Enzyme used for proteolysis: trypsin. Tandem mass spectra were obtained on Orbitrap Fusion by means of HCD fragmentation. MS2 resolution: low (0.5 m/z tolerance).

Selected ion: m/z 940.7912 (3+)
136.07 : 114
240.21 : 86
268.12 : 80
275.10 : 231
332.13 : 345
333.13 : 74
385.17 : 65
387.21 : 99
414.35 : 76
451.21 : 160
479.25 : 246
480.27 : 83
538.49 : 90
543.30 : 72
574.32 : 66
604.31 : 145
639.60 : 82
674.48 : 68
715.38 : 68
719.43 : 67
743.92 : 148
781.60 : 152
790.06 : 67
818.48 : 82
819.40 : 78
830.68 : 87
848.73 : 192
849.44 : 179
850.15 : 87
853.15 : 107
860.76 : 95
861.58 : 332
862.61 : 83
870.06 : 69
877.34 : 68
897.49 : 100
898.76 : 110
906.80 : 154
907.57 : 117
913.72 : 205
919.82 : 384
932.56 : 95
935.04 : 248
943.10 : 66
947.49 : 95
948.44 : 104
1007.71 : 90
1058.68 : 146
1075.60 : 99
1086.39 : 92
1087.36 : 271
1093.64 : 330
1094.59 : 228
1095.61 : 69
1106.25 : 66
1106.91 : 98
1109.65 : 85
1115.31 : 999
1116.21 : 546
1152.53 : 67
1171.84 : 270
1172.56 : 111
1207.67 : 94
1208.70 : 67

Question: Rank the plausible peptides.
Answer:
- (fo)-VM(ox)GFIGGTSDRPAPISDKEVDAIMNR (confidence 85%)

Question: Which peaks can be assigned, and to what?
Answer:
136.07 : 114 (unknown)
240.21 : 86 (unknown)
268.12 : 80 (unknown)
275.10 : 231 (b2)
332.13 : 345 (b3)
333.13 : 74 (unknown)
385.17 : 65 (unknown)
387.21 : 99 (unknown)
414.35 : 76 (unknown)
451.21 : 160 (a4)
479.25 : 246 (b4)
480.27 : 83 (b4 M+1)
538.49 : 90 (y9(2+))
543.30 : 72 (unknown)
574.32 : 66 (b5-H2O)
604.31 : 145 (y5)
639.60 : 82 (y11(2+))
674.48 : 68 (unknown)
715.38 : 68 (unknown)
719.43 : 67 (y6)
743.92 : 148 (y21(3+))
781.60 : 152 (y22(3+))
790.06 : 67 (unknown)
818.48 : 82 (y7)
819.40 : 78 (unknown)
830.68 : 87 (y23(3+))
848.73 : 192 (unknown)
849.44 : 179 (unknown)
850.15 : 87 (unknown)
853.15 : 107 (unknown)
860.76 : 95 (unknown)
861.58 : 332 (unknown)
862.61 : 83 (unknown)
870.06 : 69 (unknown)
877.34 : 68 (unknown)
897.49 : 100 (y16-H2O(2+))
898.76 : 110 (y25(3+))
906.80 : 154 (y16(2+))
907.57 : 117 (unknown)
913.72 : 205 (unknown)
919.82 : 384 (unknown)
932.56 : 95 (unknown)
935.04 : 248 (prec-H2O(3+))
943.10 : 66 (unknown)
947.49 : 95 (y8)
948.44 : 104 (unknown)
1007.71 : 90 (y18(2+))
1058.68 : 146 (unknown)
1075.60 : 99 (y9)
1086.39 : 92 (y20(2+))
1087.36 : 271 (unknown)
1093.64 : 330 (unknown)
1094.59 : 228 (unknown)
1095.61 : 69 (unknown)
1106.25 : 66 (y21-H2O(2+))
1106.91 : 98 (unknown)
1109.65 : 85 (unknown)
1115.31 : 999 (y21(2+))
1116.21 : 546 (unknown)
1152.53 : 67 (unknown)
1171.84 : 270 (y22(2+))
1172.56 : 111 (y10-H2O)
1207.67 : 94 (unknown)
1208.70 : 67 (unknown)

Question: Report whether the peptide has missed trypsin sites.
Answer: 1 found, after K18.

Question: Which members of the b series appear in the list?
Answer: b2, b3 and b4.

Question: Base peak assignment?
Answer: The peak at m/z 1115.31 is y21(2+): the last 21 residues (GGTSDRPAPISDKEVDAIMNR), charge 2+.

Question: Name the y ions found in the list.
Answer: y5, y6, y7, y8, y9, y11, y16, y18, y20, y21, y22, y23 and y25.